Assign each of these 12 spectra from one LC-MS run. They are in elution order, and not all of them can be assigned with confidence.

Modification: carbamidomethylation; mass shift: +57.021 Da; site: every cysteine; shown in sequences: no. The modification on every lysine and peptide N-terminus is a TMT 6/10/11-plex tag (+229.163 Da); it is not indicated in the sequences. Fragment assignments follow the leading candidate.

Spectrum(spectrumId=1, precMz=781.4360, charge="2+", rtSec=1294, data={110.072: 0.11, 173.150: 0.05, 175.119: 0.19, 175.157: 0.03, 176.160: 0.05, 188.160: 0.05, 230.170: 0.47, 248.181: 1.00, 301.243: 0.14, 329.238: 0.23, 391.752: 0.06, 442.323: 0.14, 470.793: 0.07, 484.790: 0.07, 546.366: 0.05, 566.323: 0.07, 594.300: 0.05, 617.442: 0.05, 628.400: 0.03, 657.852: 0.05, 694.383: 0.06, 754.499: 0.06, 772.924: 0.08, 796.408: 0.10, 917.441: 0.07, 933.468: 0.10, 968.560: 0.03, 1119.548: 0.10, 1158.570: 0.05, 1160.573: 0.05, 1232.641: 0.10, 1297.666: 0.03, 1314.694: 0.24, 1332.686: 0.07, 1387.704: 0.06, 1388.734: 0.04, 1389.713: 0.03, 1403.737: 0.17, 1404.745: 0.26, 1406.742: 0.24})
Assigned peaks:
175.119,y1
796.408,y8
933.468,y9
1119.548,y10
1232.641,y11
329.238,b1
442.323,b2
628.400,b3
301.243,a1
110.072,immonium H
230.170,intact tag
Candidate: VIWHGSSPHGVR picked at isotope +1
How sure: very likely, 85%
Alternative assignments: another sequence or form [long shot, 15%]

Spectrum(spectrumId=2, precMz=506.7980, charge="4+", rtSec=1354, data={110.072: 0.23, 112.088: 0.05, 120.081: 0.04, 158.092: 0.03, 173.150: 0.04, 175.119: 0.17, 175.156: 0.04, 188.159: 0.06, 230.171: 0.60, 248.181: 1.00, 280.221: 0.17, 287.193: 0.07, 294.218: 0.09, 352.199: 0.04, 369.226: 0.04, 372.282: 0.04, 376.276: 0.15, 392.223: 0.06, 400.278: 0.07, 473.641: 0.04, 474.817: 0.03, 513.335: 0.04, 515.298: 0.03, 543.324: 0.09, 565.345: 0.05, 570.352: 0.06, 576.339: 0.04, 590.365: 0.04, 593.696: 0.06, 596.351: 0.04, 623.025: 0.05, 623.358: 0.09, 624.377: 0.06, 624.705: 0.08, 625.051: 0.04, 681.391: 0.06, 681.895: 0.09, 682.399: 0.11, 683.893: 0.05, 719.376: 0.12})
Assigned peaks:
175.119,y1
369.226,y3
596.351,y6
719.376,y13++
294.218,b1++
158.092,y1-NH3
352.199,y3-NH3
112.088,immonium R-NH3
230.171,intact tag
Candidate: KPPMNSMR[Dimethyl]GGLPPR
How sure: long shot, 35%
Alternative assignments: another sequence or form [likely, 65%]

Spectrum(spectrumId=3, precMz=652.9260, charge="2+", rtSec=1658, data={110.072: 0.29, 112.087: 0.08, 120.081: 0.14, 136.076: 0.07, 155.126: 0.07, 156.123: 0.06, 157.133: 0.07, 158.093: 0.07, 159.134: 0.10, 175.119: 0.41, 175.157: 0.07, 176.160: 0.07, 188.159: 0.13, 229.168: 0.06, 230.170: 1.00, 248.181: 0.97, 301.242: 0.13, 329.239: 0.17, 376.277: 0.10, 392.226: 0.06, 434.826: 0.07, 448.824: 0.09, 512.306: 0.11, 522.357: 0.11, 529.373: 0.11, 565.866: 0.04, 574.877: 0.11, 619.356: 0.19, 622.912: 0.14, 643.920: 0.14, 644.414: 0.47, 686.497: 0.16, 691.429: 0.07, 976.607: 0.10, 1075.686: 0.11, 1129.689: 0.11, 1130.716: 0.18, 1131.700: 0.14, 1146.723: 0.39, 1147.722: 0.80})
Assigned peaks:
175.119,y1
619.356,y5
976.607,y6
329.239,b1
686.497,b2
448.824,b4++
522.357,b5++
1130.716,b6
565.866,b6++
158.093,y1-NH3
301.242,a1
643.920,precursor-H2O++
644.414,precursor-NH3++
112.087,immonium R-NH3
120.081,immonium F
230.170,intact tag
Candidate: VKPIFSR
How sure: very likely, 95%

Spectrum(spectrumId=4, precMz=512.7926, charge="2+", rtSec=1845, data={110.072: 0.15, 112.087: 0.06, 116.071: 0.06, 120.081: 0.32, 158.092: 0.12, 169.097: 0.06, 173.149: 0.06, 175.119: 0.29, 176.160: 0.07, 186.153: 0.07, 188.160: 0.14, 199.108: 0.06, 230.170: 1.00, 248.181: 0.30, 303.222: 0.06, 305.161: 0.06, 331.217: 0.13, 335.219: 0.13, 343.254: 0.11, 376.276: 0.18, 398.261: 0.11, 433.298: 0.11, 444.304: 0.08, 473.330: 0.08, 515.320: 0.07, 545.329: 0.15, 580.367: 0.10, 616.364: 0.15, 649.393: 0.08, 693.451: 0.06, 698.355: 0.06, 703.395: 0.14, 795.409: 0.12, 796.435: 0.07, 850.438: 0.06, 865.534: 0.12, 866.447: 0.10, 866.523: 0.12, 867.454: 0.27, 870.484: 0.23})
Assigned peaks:
175.119,y1
698.355,y6
398.261,b2
545.329,b3
616.364,b4
703.395,b5
158.092,y1-NH3
305.161,y2-NH3
112.087,immonium R-NH3
120.081,immonium F
230.170,intact tag
Candidate: PAFASFR
How sure: near certain, 99%

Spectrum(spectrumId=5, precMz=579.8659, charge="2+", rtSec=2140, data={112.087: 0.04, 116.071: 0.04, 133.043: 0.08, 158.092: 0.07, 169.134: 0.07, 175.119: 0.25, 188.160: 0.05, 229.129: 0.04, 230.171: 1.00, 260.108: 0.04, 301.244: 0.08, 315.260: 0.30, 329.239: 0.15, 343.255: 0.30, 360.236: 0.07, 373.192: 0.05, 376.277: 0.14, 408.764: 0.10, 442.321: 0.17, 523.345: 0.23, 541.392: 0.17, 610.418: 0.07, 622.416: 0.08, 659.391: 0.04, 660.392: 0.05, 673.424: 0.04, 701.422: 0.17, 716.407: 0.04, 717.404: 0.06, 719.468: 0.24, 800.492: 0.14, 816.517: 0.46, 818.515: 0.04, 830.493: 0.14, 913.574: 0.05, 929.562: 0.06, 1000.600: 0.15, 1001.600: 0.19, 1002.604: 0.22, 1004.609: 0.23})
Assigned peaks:
175.119,y1
717.404,y6
830.493,y7
329.239,b1
442.321,b2
541.392,b3
701.422,b4
800.492,b5
913.574,b6
158.092,y1-NH3
229.129,y2-NH3
301.244,a1
673.424,a4
373.192,int(LVC)
112.087,immonium R-NH3
133.043,immonium C(cam)
230.171,intact tag
Candidate: VLVCVLAR
How sure: near certain, 99%

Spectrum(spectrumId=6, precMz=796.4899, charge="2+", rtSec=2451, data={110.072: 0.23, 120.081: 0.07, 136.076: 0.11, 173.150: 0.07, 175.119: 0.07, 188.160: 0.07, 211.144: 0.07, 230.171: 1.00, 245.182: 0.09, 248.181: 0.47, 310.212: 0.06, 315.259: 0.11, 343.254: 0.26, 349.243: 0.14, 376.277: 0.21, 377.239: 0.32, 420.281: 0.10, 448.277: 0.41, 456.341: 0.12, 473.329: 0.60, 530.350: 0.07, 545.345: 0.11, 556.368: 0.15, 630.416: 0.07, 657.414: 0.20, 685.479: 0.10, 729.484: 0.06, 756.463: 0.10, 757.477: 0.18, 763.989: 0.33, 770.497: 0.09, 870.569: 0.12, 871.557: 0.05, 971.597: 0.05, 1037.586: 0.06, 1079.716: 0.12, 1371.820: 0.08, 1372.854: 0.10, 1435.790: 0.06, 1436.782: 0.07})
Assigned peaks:
376.277,y1
473.329,y2
377.239,b1
448.277,b2
757.477,b5
870.569,b6
556.368,y3-CH4SO
657.414,y4-CH4SO
770.497,y5-CH4SO
349.243,a1
420.281,a2
729.484,a5
763.989,precursor-CH4SO++
310.212,int(PIV)
120.081,immonium F
230.171,intact tag
Candidate: FAPIVLTM[Oxidation]PK picked at isotope +1
How sure: near certain, 99%

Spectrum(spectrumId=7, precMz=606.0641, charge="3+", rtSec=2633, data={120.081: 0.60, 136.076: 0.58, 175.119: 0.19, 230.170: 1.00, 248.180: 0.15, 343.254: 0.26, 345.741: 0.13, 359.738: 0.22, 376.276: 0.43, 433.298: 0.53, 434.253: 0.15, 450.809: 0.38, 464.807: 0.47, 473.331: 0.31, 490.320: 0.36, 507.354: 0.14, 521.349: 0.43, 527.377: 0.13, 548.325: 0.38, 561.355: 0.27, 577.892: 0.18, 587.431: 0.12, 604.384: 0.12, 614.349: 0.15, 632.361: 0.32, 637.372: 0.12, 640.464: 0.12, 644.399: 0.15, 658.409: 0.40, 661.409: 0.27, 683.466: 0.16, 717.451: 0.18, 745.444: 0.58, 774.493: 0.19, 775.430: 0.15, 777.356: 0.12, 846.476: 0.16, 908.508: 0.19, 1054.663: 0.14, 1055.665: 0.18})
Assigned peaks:
376.276,y1
433.298,y2
548.325,y3
661.409,y4
774.493,y5
587.431,b1
359.738,b2++
464.807,b4++
521.349,b5++
577.892,b6++
230.170,intact tag
Candidate: KMPLLLIDGK picked at isotope +1
How sure: very likely, 90%

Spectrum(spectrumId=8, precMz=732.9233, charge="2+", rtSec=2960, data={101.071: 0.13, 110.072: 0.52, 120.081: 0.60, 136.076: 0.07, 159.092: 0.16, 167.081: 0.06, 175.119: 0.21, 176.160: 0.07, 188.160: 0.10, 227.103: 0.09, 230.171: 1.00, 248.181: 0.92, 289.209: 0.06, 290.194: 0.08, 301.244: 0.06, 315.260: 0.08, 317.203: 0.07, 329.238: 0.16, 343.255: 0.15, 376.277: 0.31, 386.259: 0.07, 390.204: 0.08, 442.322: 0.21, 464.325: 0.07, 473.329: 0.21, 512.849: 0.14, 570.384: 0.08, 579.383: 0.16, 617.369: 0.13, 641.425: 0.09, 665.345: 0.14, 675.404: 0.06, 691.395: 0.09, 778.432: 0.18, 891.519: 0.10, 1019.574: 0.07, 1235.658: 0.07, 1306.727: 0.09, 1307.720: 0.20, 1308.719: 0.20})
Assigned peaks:
175.119,y1
317.203,b1
665.345,b4
778.432,b5
891.519,b6
1019.574,b7
289.209,a1
101.071,immonium Q
120.081,immonium F
230.171,intact tag
Candidate: SFSNLIQAVTR
How sure: very likely, 90%

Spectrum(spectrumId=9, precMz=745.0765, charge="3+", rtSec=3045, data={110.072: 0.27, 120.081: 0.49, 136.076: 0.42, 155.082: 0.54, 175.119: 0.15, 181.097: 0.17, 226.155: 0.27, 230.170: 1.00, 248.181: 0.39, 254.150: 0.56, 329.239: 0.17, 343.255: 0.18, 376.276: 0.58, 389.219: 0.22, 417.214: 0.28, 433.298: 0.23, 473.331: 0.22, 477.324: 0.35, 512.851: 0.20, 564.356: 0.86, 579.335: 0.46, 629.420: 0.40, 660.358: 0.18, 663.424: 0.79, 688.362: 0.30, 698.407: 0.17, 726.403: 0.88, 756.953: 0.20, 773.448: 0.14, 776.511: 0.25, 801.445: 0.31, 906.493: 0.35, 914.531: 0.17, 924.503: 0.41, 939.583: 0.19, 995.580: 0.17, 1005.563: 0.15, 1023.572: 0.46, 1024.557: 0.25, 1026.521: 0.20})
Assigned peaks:
175.119,y1
1026.521,y10
660.358,y13++
688.362,b4
801.445,b5
914.531,b6
773.448,a5
120.081,immonium F
230.170,intact tag
Candidate: WGQSLLPPVSTSFTTGGLR
How sure: likely, 75%
Alternative assignments: another sequence or form [long shot, 25%]

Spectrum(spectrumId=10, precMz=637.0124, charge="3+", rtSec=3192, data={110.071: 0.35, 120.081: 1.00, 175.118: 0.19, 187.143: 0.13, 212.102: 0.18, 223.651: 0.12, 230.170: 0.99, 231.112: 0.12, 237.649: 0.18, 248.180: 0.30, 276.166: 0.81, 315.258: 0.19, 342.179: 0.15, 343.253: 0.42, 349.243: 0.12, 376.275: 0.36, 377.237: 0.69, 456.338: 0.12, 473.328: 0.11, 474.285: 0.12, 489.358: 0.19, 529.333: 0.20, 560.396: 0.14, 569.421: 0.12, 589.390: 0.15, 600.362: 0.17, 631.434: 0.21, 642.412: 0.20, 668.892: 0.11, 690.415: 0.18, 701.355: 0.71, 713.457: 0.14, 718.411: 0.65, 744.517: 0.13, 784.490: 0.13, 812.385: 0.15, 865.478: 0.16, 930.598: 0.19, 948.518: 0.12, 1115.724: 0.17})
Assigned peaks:
175.118,y1
276.166,y2
701.355,y6
377.237,b1
474.285,b2
718.411,b4
865.478,b5
342.179,y6-H2O++
812.385,y7-NH3
948.518,b6-H2O
349.243,a1
690.415,a4
212.102,int(PN)
120.081,immonium F
230.170,intact tag
Candidate: FPPFFTLQPNVDTR picked at isotope +1
How sure: very likely, 90%

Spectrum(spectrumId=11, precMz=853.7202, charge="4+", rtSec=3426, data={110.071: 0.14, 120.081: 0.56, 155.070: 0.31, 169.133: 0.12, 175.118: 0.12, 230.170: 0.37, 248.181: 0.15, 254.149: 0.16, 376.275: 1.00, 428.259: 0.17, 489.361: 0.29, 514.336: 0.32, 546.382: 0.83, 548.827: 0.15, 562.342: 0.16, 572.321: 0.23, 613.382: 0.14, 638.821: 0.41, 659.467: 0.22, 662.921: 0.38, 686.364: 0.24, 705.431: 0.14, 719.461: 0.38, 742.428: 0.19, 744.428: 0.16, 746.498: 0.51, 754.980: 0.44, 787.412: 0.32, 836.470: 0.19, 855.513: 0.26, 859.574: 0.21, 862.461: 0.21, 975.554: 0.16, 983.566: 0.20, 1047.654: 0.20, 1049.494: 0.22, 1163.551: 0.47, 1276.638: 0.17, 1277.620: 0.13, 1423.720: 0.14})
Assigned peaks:
376.275,y1
489.361,y2
546.382,y3
659.467,y4
746.498,y5
859.574,y6
1047.654,y8
572.321,b3
686.364,b4
787.412,b5
1049.494,b7
1163.551,b8
1276.638,b9
1423.720,b10
254.149,int(PVG)
120.081,immonium F
230.170,intact tag
Candidate: DQVNTFDNIFIAPVGISTAMGMISLGLK picked at isotope +1
How sure: near certain, 99%

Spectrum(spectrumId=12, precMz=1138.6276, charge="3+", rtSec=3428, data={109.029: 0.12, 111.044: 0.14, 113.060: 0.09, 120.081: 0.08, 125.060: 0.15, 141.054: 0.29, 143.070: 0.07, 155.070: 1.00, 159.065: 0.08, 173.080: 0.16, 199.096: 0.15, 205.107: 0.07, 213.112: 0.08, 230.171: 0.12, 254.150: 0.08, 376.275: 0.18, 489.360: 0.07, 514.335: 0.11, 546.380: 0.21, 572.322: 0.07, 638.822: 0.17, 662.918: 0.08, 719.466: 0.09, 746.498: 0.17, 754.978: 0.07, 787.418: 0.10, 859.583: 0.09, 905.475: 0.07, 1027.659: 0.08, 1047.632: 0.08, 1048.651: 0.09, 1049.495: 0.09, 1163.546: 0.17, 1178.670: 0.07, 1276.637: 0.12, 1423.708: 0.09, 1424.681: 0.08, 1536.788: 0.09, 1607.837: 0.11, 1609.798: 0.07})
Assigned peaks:
376.275,y1
489.360,y2
546.380,y3
746.498,y5
859.583,y6
1047.632,y8
1178.670,y9
572.322,b3
787.418,b5
1049.495,b7
1163.546,b8
1276.637,b9
1423.708,b10
1536.788,b11
1607.837,b12
254.150,int(PVG)
120.081,immonium F
230.171,intact tag
Candidate: DQVNTFDNIFIAPVGISTAMGMISLGLK picked at isotope +3
How sure: near certain, 99%

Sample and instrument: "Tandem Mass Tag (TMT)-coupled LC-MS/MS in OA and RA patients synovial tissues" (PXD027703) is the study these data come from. Organism of origin: Homo sapiens. Experimental condition: run type: fraction series; material: synovial tissue; mixed groups: rheumatoid arthritis pools and osteoarthritis pools; extract: high pH reversed-phase peptide fraction. Digestion enzyme: trypsin. For these measurements the instrument was Q Exactive and fragmentation was done by HCD.